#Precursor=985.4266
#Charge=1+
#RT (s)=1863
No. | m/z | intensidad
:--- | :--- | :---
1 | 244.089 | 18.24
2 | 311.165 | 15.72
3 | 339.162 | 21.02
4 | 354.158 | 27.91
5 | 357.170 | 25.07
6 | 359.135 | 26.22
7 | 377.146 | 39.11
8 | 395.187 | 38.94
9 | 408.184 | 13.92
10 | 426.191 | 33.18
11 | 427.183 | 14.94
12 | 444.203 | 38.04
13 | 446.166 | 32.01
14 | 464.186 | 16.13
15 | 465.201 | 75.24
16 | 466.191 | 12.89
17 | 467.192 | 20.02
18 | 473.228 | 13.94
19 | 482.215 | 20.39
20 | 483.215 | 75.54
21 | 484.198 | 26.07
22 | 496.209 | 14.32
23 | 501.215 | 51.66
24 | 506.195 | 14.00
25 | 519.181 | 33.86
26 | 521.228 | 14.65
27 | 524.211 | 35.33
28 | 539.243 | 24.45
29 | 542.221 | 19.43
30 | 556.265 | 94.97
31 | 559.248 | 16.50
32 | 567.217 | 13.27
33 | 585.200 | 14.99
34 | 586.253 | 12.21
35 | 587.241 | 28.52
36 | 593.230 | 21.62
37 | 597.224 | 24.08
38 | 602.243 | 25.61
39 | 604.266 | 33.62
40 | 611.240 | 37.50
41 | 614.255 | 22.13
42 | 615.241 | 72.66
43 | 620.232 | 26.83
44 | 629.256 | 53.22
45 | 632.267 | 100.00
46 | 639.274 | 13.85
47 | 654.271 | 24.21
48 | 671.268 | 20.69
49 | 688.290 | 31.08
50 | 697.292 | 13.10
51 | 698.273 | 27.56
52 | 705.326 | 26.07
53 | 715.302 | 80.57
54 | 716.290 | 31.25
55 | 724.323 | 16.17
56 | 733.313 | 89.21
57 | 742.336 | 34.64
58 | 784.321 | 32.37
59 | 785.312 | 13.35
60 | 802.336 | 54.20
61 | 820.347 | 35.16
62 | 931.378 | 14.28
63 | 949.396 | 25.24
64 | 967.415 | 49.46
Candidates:
1. ENISGMTSF | confident, 98%
Monoisotopic mass: 984.4222 Da | Backbone bonds with an ion: 7 of 8 | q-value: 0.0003 | Protein match: E3 ubiquitin-protein ligase MYCBP2 (MYCBP2, O75592) | Protein positions: 1650-1658 | Protein's organism: Homo sapiens | Order not shown by the fragments: E1-N2
Marked peaks:
- 354.158: y3
- 542.221: y5
- 629.256: y6
- 742.336: y7
- 244.089: b2
- 357.170: b3
- 444.203: b4
- 501.215: b5
- 632.267: b6
- 733.313: b7
- 820.347: b8
- 467.192: y4-H2O
- 524.211: y5-H2O
- 611.240: y6-H2O
- 724.323: y7-H2O
- 426.191: b4-H2O
- 427.183: b4-NH3
- 483.215: b5-H2O
- 484.198: b5-NH3
- 614.255: b6-H2O
- 615.241: b6-NH3
- 715.302: b7-H2O
- 716.290: b7-NH3
- 802.336: b8-H2O
- 473.228: a5
- 604.266: a6
- 967.415: parent-H2O
- 377.146: int(SGMT)

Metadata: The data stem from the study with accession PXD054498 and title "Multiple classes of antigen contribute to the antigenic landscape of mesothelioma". Sample origin: Homo sapiens. Experimental condition: material: pleural effusion cells; clinical group: epithelioid malignant pleural mesothelioma; extract: HLA class I peptides (W6/32 immunoprecipitation). Protease digestion: not performed. The spectra were recorded on Bruker Daltonics timsTOF series.